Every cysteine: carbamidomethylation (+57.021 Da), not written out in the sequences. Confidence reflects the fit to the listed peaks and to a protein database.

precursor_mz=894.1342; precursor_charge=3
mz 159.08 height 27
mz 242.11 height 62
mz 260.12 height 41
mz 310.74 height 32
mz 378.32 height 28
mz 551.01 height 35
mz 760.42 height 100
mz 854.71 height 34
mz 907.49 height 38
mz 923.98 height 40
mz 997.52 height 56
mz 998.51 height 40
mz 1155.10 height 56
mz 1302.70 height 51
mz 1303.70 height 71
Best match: SATINSIFGEEKTPINAFGPATTSVK 90%
Share of listed intensity explained: 68%
Cleavages seen: 7 of 25
Neutral mass: 2679.381 Da
Annotated peaks: 760.42 = y8 | 907.49 = y9 | 1302.70 = y13 | 923.98 = y18++ | 997.52 = y19++ | 159.08 = b2 | 260.12 = b3 | 242.11 = b3-H2O | 1303.70 = y13 M+1

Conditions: The sample material stems from Nicotiana benthamiana. Sample details: material: leaf; treatment: biotin labelling; extract: streptavidin enrichment of biotinylated proteins. Proteolytic enzyme: trypsin. Tandem mass spectra were obtained on Q Exactive by means of HCD fragmentation.